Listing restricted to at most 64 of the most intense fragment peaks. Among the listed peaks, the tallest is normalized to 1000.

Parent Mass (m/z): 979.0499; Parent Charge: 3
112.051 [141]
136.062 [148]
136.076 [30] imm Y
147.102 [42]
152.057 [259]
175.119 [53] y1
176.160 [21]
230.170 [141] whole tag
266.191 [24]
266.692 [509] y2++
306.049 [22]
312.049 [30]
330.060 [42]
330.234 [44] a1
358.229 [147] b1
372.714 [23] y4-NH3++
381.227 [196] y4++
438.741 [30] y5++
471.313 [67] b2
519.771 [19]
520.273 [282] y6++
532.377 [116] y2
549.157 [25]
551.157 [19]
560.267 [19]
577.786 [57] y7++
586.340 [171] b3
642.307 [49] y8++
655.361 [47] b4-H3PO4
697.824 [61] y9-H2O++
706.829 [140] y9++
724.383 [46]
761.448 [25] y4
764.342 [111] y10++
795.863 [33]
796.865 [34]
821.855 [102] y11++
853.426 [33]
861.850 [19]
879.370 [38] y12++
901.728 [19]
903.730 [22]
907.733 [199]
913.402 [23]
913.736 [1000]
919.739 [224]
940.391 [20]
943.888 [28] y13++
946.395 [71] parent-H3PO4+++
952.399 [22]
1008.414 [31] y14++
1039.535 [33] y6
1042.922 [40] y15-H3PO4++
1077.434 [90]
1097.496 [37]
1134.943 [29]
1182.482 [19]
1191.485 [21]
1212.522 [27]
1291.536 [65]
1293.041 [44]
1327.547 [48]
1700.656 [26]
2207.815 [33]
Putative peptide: [+229.1629]-QIDS[+79.9663]S[+79.9663]EEDDDEEDYDNDK[+229.1629]R
Assignment confidence: 90%
Elemental formula: C106[13C]8H175N27[15N]2O57P2; Precursor mass error: -3.1 ppm; Share of listed intensity explained: 47%; Cleavages seen: 16 of 18; Taxon: Homo sapiens; Neutral mass: 2934.128 Da

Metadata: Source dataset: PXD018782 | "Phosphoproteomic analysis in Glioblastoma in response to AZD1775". The analysed material came from Homo sapiens. Digestion protease: trypsin. The peptide ions were fragmented by HCD.